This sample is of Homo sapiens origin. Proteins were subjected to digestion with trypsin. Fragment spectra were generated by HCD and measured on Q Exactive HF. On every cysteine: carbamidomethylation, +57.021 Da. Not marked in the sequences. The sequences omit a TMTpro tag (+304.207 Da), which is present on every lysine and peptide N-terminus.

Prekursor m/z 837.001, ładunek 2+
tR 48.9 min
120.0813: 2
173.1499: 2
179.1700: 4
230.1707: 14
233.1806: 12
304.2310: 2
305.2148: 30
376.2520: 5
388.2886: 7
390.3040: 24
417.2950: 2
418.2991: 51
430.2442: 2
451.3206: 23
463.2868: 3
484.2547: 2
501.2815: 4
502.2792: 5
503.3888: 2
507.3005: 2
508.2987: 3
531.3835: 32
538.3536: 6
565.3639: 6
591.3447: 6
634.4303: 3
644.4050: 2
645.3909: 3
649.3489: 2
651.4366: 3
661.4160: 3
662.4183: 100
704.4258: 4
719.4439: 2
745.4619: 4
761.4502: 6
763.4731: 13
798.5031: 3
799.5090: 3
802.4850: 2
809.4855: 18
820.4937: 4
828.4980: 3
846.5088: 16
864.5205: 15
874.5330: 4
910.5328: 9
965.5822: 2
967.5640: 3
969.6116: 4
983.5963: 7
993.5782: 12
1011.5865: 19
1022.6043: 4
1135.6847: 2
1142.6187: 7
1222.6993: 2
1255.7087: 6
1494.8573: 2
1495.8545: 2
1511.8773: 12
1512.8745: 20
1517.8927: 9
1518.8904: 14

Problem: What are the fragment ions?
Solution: 120.0813 = immonium F, 305.2148 = whole tag, 390.3040 = a1, 418.2991 = b1, 451.3206 = y1, 503.3888 = a2, 531.3835 = b2, 565.3639 = y2, 634.4303 = a3, 644.4050 = y3-18, 645.3909 = y3-17, 662.4183 = b3, 745.4619 = b4-18, 763.4731 = b4, 809.4855 = y4, 846.5088 = b5-18, 864.5205 = b5, 910.5328 = y5, 983.5963 = a6, 993.5782 = b6-18, 1011.5865 = b6, 1142.6187 = y7, 1255.7087 = y8

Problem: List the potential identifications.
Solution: ILMTTFPNK - confident

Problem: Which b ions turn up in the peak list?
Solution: b1, b2, b3, b4, b5 and b6.